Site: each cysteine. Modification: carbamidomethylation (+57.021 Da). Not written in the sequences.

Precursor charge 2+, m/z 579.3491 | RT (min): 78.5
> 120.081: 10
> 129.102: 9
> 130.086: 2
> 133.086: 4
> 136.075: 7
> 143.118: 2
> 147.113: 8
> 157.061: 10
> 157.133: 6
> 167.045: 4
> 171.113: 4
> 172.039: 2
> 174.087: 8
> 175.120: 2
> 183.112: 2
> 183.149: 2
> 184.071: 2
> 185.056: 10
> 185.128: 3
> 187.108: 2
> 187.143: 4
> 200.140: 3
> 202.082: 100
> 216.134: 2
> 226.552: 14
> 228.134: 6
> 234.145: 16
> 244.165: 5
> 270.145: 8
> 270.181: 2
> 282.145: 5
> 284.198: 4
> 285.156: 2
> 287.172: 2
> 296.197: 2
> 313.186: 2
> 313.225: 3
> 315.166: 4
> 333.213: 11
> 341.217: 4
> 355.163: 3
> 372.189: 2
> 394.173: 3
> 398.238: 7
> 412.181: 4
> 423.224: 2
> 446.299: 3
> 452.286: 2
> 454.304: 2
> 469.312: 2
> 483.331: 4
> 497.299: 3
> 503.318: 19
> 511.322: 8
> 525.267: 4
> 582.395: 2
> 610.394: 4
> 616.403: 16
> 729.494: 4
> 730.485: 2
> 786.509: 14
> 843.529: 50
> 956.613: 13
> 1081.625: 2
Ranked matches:
1. SNIGGLIGLVSK (confidence 99%)
Mods: none
Chemical formula: C51H92N14O16
Monoisotopic mass: 1156.6816 Da
Precursor mass error: +1.8 ppm
Explained intensity: 70%
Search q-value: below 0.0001
Source protein: GLUG motif-containing protein (Ferpe_1998, H9UEV3)
Position in protein: 672-683
Protein's organism: Fervidobacterium pennivorans
Measured neutral mass: 1156.684 Da
Termini: one end was not made by the enzyme
Residues the ladder does not order: S1-N2, G5-L6
Peak labels: y1-H2O 129.102; y1-NH3 130.086; int IG-CO 143.118; y1 147.113; int IG 171.113; a2 174.087; b2-H2O 184.071; b2-NH3 185.056; int VS 187.108; int NI-CO 200.140; b2 202.082; y2-H2O 216.134; int NI 228.134; y2 234.145; int GLV 270.181; int GLI 284.198; int NIG 285.156; a3 287.172; b3 315.166; y3 333.213; int IGGL 341.217; b4-NH3 355.163; b4 372.189; b5-NH3 412.181; y4 446.299; y5 503.318; b6-NH3 525.267; y6 616.403; y8 786.509; y9 843.529; y10 956.613

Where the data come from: Sample origin: Fervidobacterium pennivorans DSM 9078. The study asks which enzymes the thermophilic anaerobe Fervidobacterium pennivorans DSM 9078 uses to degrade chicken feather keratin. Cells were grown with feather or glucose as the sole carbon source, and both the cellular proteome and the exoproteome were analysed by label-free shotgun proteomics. The proteins underwent trypsin digestion. Note that the instrument was Orbitrap Exploris 480.